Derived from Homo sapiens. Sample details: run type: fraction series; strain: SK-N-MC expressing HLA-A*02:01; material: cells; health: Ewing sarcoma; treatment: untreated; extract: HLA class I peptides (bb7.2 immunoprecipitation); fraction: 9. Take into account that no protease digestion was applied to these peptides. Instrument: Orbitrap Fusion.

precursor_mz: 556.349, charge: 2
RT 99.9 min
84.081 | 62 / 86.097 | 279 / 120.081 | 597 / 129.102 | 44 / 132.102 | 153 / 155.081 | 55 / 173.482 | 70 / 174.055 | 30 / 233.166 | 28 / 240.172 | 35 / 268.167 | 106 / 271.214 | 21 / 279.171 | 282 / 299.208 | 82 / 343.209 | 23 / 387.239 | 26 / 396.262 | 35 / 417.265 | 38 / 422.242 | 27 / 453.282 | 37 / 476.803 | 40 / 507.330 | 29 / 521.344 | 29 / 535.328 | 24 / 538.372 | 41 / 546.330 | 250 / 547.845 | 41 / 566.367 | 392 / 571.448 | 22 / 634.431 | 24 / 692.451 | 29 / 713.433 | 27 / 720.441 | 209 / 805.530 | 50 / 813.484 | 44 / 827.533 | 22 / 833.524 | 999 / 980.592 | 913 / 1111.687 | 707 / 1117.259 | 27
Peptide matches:
#1 KGLPGLPGLFI (very high)
Modified residues: none
Monoisotopic mass: 1110.6801 Da
Cleavages seen: 7 of 10
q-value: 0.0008
Protein's organism: Homo sapiens
Stretches of unproven order: K1-L3, P7-G8
Labelled peaks:
m/z 132.10: y1
m/z 279.17: y2
m/z 546.33: y5
m/z 813.48: y8
m/z 299.21: b3
m/z 396.26: b4
m/z 453.28: b5
m/z 566.37: b6
m/z 720.44: b8
m/z 833.52: b9
m/z 417.27: b9^2
m/z 980.59: b10
m/z 271.21: a3
m/z 538.37: a6
m/z 692.45: a8
m/z 805.53: a9
m/z 1111.69: precursor
m/z 155.08: internal-PG
m/z 268.17: internal-GLP
m/z 422.24: internal-PGLPG
m/z 535.33: internal-PGLPGL
m/z 84.08: immonium K-NH3
m/z 86.10: immonium L/I
m/z 120.08: immonium F